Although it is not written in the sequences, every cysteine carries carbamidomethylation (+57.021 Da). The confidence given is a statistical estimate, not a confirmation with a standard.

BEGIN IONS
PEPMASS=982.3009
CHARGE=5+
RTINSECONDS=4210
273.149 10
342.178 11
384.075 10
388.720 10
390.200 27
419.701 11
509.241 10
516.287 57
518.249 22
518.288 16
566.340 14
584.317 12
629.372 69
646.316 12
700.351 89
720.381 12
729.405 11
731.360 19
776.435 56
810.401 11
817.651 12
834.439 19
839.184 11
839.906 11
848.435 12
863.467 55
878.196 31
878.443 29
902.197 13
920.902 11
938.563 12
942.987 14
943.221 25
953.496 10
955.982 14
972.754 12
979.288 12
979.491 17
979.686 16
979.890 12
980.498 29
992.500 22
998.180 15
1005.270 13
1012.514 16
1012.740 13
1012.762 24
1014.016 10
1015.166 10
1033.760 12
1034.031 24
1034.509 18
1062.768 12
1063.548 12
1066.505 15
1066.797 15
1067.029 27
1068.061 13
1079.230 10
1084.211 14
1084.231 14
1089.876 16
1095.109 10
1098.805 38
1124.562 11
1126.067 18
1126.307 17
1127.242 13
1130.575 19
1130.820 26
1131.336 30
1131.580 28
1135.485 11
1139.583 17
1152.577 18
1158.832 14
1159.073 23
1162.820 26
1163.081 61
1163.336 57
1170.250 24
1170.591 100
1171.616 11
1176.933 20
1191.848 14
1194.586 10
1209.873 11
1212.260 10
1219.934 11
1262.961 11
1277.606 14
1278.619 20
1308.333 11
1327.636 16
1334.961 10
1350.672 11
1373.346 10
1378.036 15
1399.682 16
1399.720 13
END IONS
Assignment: FLEQQNQVLQTKWELLQQVDTSTRTHNLEPYFESFINNLR
Confidence: probable, 90%
Other contenders: none in contention
Modifications: none
Elemental formula: C220H336N60O68
Mass error: +0.1 ppm
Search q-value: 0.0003
Protein's organism: Homo sapiens
Order not fixed by the main ion series: F1-E3, N6-K12, W13-V19, D20-S22, T23-H26, N27-L28, P30-Y31, N37-R40
Ion assignments: 342.178 (internal NQV), 388.720 (y6++), 390.200 (b3), 516.287 (y4), 518.249 (b4), 629.372 (y5), 646.316 (b5), 700.351 (y11++), 720.381 (b12-H2O++), 729.405 (b12++), 776.435 (y6), 863.467 (y7), 878.443 (y14++), 992.500 (y8), 1067.029 (y17-NH3++), 1126.067 (y18++), 1127.242 (b28+++), 1139.583 (y9), 1170.250 (b29+++), 1277.606 (y21++), 1378.036 (b34+++), 1399.682 (y11)

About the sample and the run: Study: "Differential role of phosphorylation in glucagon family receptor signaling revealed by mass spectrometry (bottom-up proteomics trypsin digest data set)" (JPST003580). Taxon: Homo sapiens. The protease used was trypsin.